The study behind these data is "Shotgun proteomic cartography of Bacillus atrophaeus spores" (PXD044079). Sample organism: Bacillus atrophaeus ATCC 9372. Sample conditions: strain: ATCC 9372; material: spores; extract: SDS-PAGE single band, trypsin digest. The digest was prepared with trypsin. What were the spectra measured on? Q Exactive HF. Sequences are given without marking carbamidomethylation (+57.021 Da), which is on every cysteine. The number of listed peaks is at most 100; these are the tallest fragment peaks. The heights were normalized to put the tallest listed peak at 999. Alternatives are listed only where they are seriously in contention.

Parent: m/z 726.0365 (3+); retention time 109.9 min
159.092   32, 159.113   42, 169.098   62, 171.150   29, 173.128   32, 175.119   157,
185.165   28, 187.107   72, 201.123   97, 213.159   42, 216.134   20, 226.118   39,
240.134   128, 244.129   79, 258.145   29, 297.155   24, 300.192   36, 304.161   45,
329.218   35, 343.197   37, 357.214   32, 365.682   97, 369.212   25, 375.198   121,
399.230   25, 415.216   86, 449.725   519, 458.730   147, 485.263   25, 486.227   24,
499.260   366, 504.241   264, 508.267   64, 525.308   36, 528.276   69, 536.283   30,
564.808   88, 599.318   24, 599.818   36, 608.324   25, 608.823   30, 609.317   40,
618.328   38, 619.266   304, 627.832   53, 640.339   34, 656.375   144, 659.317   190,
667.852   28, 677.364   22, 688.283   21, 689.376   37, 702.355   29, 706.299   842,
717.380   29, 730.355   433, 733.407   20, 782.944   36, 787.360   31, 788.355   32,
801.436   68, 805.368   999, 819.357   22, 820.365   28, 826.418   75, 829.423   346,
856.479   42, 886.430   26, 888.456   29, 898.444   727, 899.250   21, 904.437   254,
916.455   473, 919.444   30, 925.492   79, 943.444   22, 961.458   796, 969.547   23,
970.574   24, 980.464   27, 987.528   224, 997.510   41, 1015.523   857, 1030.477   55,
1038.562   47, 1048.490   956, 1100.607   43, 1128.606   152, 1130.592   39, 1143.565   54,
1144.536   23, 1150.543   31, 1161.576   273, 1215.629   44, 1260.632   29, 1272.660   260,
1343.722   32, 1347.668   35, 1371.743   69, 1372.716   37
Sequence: RIEEMAVSVLSGVVSDEAER (0.99)
Modified residues: none | Monoisotopic mass: 2175.0841 Da | Error: +1.6 ppm | Matched intensity: 89% | Source protein: Acyl-CoA dehydrogenase (BATR1942_02810, A0ABM5LUK9) | Position in protein: 515-534 | Measured neutral mass: 2175.088 Da
Assigned peaks:
y7: 805.37
y10: 1048.49
b9: 1015.52
y6: 706.30
y9: 961.46
b8-H2O: 898.44
b8-H2O(2+): 449.73
b8: 916.46
b6: 730.36
b9-H2O(2+): 499.26
b7: 829.42
y5: 619.27
y11: 1161.58
y4: 504.24
b12: 1272.66
y8: 904.44
a9: 987.53
b5: 659.32
y1: 175.12
b10: 1128.61
b8(2+): 458.73
AVS-H2O internal: 240.13
y3: 375.20
LS internal: 201.12
b6(2+): 365.68
b10(2+): 564.81
b7(2+): 415.22
SGV internal: 244.13
VS internal: 187.11
b4: 528.28
b9(2+): 508.27
VS-H2O internal: 169.10
y10-H2O: 1030.48
y11-H2O: 1143.57
b12-H2O(2+): 627.83
y2: 304.16
b11: 1215.63
a10: 1100.61
VS-CO internal: 159.11
VL internal: 213.16
b9-H2O: 997.51
SGV-H2O internal: 226.12
SGVV internal: 343.20
SVL internal: 300.19
b11-H2O(2+) iso1: 599.82
y13: 1347.67
AVSV internal: 357.21
LS-CO internal: 173.13
y7-H2O: 787.36
b11(2+) iso1: 608.82
y12: 1260.63
AVS internal: 258.15
a6: 702.36
a8: 888.46
VL-CO internal: 185.17
y8-H2O: 886.43
b11(2+): 608.32
b11-H2O(2+): 599.32
y4-H2O: 486.23
y11-NH3: 1144.54
y9-H2O: 943.44
b13-H2O(2+): 677.36
y6-H2O: 688.28